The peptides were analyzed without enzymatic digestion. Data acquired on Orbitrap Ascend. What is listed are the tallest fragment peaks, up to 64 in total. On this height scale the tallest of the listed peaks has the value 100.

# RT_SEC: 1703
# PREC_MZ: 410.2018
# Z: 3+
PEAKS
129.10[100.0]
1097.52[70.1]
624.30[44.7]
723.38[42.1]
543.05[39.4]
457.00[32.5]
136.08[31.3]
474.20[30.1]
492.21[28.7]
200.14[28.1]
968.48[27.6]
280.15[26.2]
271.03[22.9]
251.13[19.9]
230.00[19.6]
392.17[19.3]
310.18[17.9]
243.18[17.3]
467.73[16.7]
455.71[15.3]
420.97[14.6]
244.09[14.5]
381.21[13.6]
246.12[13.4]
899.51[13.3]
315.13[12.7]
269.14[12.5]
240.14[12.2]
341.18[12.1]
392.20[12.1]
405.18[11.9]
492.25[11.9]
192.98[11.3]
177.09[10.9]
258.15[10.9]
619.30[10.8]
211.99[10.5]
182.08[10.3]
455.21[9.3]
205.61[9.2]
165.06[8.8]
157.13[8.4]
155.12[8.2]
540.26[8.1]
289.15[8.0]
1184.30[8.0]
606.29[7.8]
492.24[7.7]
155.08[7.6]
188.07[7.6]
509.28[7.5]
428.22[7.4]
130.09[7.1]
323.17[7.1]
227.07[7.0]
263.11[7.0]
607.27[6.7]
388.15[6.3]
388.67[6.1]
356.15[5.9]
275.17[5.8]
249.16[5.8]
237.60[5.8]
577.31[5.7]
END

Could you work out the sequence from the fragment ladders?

For precursor m/z 410.2018 and charge 3+: neutral mass 1227.584 Da.

y ladder from the C-terminus, baseline water + proton = 19.018:
y1 182.08: +163.06 = Y
y2 310.18: +128.10 = K
y3 381.21: +71.03 = A
y4 509.28: +128.07 = Q
y5 624.30: +115.02 = D
MH+ minus the last y ion: 604.29 = an unassigned stretch

b series read N-terminus first; origin at a proton (1.007):
b2 258.15: +257.14 = a gap (could be E + K, or R + T, in either order)
b3 405.18: +147.03 = M(+15.99)
b4 492.21: +87.03 = S

b 492.21 plus y 624.30 differs from the neutral mass plus two protons by 113.09 = L/I

Sequence with mass gaps: [gap 257.14]M[+15.9949]SLDQAKY. L = Leu or Ile.

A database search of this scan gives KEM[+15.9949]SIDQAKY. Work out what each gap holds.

The gap of 257.14 is KE, calculated 257.138.
Total: 1227.581 Da calculated, 1227.584 Da from the precursor.

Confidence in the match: very high, 99%
Labelled peaks:
136.08  immonium Y
182.08  y1
237.60  b4-H2O 2+
240.14  b2-H2O
258.15  b2
310.18  y2
315.13  DQA internal
341.18  b3-CH4SO
381.21  y3
388.15  b3-NH3
405.18  b3
428.22  b4-CH4SO
474.20  b4-H2O
492.21  b4
492.24  y4-NH3
509.28  y4
606.29  y5-H2O
607.27  y5-NH3
624.30  y5